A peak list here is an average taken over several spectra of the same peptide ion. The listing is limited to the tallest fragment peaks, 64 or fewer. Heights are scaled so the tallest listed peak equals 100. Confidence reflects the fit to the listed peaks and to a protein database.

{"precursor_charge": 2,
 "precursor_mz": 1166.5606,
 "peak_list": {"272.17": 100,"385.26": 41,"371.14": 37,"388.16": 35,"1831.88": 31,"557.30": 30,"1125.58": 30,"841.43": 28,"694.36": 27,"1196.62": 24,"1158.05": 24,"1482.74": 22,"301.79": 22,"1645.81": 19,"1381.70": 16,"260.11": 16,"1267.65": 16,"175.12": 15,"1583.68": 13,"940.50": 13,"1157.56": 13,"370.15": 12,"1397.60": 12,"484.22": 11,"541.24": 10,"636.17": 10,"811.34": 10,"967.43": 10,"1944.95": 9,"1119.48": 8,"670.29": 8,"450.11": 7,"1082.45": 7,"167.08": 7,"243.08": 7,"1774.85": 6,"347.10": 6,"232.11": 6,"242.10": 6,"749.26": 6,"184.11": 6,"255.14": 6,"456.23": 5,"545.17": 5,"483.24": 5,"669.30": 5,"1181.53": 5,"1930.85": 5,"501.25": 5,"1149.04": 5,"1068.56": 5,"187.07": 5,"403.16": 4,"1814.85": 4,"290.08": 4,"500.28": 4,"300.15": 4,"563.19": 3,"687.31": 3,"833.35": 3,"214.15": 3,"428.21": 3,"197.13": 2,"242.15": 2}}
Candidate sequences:
1) QMQIGEYTNAAGQVFHGDIPR, 99%
PTMs: none
Chemical formula: C101H154N30O32S
From protein: PTS system glucose-specific EIICB component (ptsG, P69786)
Protein positions: 219-239
Stretches of unproven order: Q1-M2
Fragment annotation:
* 175.12 = y1
* 272.17 = y2
* 385.26 = y3
* 500.28 = y4
* 557.30 = y5
* 694.36 = y6
* 841.43 = y7
* 940.50 = y8
* 1068.56 = y9
* 1125.58 = y10
* 1196.62 = y11
* 1267.65 = y12
* 1381.70 = y13
* 1482.74 = y14
* 1645.81 = y15
* 1774.85 = y16
* 1831.88 = y17
* 1944.95 = y18
* 260.11 = b2
* 388.16 = b3
* 501.25 = b4
* 687.31 = b6
* 255.14 = y2-NH3
* 242.10 = b2-H2O
* 243.08 = b2-NH3
* 370.15 = b3-H2O
* 371.14 = b3-NH3
* 483.24 = b4-H2O
* 484.22 = b4-NH3
* 541.24 = b5-NH3
* 669.30 = b6-H2O
* 670.29 = b6-NH3
* 833.35 = b7-NH3
* 1119.48 = b10-NH3
* 1930.85 = b18-NH3
* 232.11 = a2
* 1157.56 = precursor-H2O 2+
* 1158.05 = precursor-NH3 2+
* 187.07 = int(GE)
* 214.15 = int(QI-CO)
* 242.15 = int(QI)
* 300.15 = int(IGE)
* 428.21 = int(QIGE)

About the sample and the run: Sample organism: Escherichia coli. Ions fragmented via HCD.